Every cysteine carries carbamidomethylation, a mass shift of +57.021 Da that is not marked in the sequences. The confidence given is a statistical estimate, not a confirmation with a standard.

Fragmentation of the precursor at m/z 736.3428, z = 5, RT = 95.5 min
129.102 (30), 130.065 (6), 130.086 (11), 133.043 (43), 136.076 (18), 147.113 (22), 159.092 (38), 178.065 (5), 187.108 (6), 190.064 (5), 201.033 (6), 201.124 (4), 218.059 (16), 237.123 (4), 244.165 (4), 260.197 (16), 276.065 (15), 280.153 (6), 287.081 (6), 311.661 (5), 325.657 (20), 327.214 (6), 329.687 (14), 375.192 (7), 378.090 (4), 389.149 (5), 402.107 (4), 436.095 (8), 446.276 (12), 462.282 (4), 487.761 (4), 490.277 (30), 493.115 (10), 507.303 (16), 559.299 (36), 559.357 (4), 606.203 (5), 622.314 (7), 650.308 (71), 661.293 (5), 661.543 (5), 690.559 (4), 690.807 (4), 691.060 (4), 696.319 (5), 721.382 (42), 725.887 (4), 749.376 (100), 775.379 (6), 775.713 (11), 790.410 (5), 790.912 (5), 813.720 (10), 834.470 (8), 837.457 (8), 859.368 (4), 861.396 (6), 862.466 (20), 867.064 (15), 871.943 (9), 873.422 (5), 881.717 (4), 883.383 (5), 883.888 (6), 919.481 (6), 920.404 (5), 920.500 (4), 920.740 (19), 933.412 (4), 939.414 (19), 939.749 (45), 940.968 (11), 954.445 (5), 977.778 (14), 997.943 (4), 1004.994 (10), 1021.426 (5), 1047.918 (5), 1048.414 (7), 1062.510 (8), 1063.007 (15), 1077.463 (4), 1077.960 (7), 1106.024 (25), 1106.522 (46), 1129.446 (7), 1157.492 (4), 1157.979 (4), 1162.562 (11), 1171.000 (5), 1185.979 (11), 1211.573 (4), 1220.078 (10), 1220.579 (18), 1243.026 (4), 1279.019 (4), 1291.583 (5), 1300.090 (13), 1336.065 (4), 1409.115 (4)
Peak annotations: y(1) = 147.113, y(2) = 260.197, y(3) = 446.276, y(4) = 559.357, y(6) = 837.457, y(12)^2+ = 725.887, y(13)^2+ = 790.410, y(14)^2+ = 871.943, y(16)^2+ = 1004.994, y(17)^2+ = 1062.510, y(18)^2+ = 1106.024, y(19)^2+ = 1162.562, y(19)^3+ = 775.379, y(20)^2+ = 1220.078, y(20)^3+ = 813.720, y(21)^2+ = 1300.090, y(21)^3+ = 867.064, y(22)^3+ = 920.404, y(23)^3+ = 939.414, b(3) = 327.214, b(4) = 490.277, b(5) = 650.308, b(5)^2+ = 325.657, b(6) = 749.376, b(6)^2+ = 375.192, b(7) = 862.466, b(8) = 919.481, y(1)-H2O = 129.102, y(1)-NH3 = 130.086, y(20)-NH3^2+ = 1211.573, y(21)-NH3^2+ = 1291.583, a(4) = 462.282, a(5) = 622.314, a(6) = 721.382, a(7) = 834.470, int GC-CO = 190.064, int LS = 201.124, int GC = 218.059, int CD = 276.065, int GCC = 378.090, int CDL = 389.149, int CCD = 436.095, int GCCD = 493.115, immonium C(cam) = 133.043, immonium Y = 136.076, immonium W = 159.092, y(19)^3+ M+1 = 775.713, y(13)^2+ M+1 = 790.912, y(23)^3+ M+1 = 939.749, y(17)^2+ M+1 = 1063.007, y(18)^2+ M+1 = 1106.522, y(20)^2+ M+1 = 1220.579
Best candidate: RAVYCVIGCCDLSDEHYEVARTADDYLWLK, probability 0.99
Mass error: +0.7 ppm
Matched intensity: 74%
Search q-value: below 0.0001
Organism: Trichoplusia ni
Order not shown by the fragments: R1-V3, E15-H16, V19-D24, D25-Y26

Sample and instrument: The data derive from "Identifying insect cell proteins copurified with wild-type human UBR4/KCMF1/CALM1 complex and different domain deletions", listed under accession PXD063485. Source organism: Trichoplusia ni. The protease used was trypsin. Data were collected with HCD fragmentation on Orbitrap Exploris 480.